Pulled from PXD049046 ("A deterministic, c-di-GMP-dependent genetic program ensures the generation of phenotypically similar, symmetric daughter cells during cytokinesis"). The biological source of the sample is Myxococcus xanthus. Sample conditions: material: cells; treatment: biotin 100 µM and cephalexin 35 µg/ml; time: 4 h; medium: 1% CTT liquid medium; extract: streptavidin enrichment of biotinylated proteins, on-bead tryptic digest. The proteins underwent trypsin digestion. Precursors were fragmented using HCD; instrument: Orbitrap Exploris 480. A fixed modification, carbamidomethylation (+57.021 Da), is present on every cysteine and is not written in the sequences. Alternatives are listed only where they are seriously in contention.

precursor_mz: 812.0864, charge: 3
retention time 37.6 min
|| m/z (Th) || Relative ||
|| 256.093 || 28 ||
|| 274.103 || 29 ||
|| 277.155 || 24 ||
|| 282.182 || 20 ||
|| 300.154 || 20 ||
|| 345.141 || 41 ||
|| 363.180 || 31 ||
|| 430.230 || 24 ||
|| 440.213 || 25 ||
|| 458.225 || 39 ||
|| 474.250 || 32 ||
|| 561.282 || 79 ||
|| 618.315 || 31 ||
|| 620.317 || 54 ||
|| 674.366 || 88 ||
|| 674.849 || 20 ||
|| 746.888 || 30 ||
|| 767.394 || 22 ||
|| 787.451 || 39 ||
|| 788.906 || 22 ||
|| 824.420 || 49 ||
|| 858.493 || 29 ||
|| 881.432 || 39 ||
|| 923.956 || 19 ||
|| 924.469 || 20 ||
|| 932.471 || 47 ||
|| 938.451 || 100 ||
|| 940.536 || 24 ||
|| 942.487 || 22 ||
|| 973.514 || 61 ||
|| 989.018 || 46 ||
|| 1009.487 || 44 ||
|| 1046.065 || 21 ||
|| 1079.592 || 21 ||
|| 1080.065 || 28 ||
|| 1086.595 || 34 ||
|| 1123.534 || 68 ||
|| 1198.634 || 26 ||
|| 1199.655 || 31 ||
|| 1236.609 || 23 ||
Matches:
1. GTDALLEEIKQINAGGGFGSIMGR 0.99
Mods: none; Molecular formula: C104H172N30O35S; Monoisotopic mass: 2433.2322 Da; Precursor error: +2.1 ppm; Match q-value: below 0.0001; Residues the ladder does not order: G1-D3, E7-I9, K10-Q11, G19-I21, M22-R24
Peak annotations: y3 at 363.180, y6 at 620.317, y7 at 767.394, y9 at 881.432, y10 at 938.451, y11 at 1009.487, y12 at 1123.534, y13 at 1236.609, y15(2+) at 746.888, y18(2+) at 932.471, y19(2+) at 989.018, b3 at 274.103, b4 at 345.141, b5 at 458.225, b9 at 942.487, b11 at 1198.634, y18-17(2+) at 923.956, b3-18 at 256.093, b5-18 at 440.213, b9-18 at 924.469, a5 at 430.230, internal DAL at 300.154